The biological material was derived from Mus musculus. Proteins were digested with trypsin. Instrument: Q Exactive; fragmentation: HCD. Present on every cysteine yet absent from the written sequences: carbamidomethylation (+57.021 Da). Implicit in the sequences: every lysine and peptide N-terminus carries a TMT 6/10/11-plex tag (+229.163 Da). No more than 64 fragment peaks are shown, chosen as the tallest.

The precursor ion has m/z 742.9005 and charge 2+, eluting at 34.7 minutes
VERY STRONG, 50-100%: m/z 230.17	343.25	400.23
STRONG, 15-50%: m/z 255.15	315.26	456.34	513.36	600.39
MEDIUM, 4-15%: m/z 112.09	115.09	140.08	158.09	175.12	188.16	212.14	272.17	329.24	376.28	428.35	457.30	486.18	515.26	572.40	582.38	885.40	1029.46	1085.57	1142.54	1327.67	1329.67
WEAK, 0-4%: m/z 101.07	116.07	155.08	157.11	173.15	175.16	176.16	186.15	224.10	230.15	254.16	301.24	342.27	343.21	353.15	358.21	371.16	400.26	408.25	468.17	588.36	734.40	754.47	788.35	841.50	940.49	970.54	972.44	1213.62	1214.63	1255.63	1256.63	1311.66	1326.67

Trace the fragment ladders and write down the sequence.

The precursor, m/z 742.9005 with charge state 2+, has neutral mass 1483.786 Da.

y ions in order from the C-terminus, measured from water plus a proton (19.018):
y1 175.12: +156.10 = R
y2 272.17: +97.05 = P
y3 343.21: +71.04 = A
y4 400.23: +57.02 = G
y5 515.26: +115.03 = D
y ion 788.35: +273.09 = a gap, not read here
y ion 885.40: +97.05 = P
y ion 972.44: +87.04 = S
y ion 1029.46: +57.02 = G
y ion 1142.54: +113.08 = L/I
Subtract the last y ion from the whole peptide (MH+): 342.25 = L/I with the terminal +229.16

The b-ion series, read from the N-terminus, with a start of 1.007 (one proton):
b1 343.25: +342.24 = L/I with the terminal +229.16
b2 456.34: +113.09 = L/I
b3 513.36: +57.02 = G
b4 600.39: +87.03 = S
b6 754.47: +154.08 = a gap that fits G + P (order open)
b7 841.50: +87.03 = S
b8 970.54: +129.04 = E
b9 1085.57: +115.03 = D
b ion 1213.62: +128.05 = a gap that fits Q, or A + G (order open)
Last b -> MH+ - H2O (whole peptide): 253.16 = a gap that fits P + R (order open)

Between the cleavages of b 754.47 and y 788.35, by the precursor mass: 57.02 = G

The peptide that matches is LLGSPGSEDGAPR, with a calculated mass of 1483.783 Da. Caveat: nothing in these steps tells L from I.

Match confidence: almost certain
Annotation: imm. R-NH3 112.09; int PG 155.08; y1-H2O 157.11; y1-NH3 158.09; y1 175.12; intact tag 230.17; y2-H2O 254.16; y2-NH3 255.15; y2 272.17; a1 315.26; y3 343.21; b1 343.25; int PGSE 371.16; y4 400.23; a2 428.35; b2 456.34; int PGSED 486.18; b3 513.36; y5 515.26; a4 572.40; b4-H2O 582.38; b4 600.39; b6 754.47; y8 788.35; b7 841.50; y9 885.40; b8 970.54; y10 972.44; y11 1029.46; b9 1085.57; y12 1142.54; b11 1213.62; b11 M+1 1214.63